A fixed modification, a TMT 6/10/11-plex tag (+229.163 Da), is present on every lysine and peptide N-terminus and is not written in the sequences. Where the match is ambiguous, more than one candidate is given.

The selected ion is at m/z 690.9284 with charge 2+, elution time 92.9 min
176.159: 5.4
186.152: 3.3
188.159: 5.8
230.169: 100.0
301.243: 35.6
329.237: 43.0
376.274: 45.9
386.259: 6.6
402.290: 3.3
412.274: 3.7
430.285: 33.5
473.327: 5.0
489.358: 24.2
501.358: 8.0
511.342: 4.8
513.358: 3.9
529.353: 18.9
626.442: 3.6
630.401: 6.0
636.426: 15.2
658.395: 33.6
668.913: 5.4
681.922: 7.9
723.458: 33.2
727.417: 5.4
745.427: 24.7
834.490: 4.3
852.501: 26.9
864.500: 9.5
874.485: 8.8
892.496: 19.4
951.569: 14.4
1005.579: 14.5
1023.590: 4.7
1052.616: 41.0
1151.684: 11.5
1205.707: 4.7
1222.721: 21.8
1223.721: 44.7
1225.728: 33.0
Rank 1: VTVESFLK
Confidence: confident, 99%
Competing matches: n/a
PTMs: only the fixed ones
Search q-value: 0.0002
Order not fixed by the main ion series: none
Fragment ions:
230.169: tag ion
301.243: a1
329.237: b1
376.274: y1
402.290: a2
412.274: b2-H2O
430.285: b2
489.358: y2
501.358: a3
511.342: b3-H2O
529.353: b3
630.401: a4
636.426: y3
658.395: b4
681.922: precursor-H2O(2+)
723.458: y4
727.417: b5-H2O
745.427: b5
834.490: y5-H2O
852.501: y5
864.500: a6
874.485: b6-H2O
892.496: b6
951.569: y6
1005.579: b7
1052.616: y7

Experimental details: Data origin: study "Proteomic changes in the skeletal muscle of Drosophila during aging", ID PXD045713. Sample from Drosophila melanogaster. Digested with trypsin. Fragment spectra were generated by HCD and measured on Orbitrap Fusion.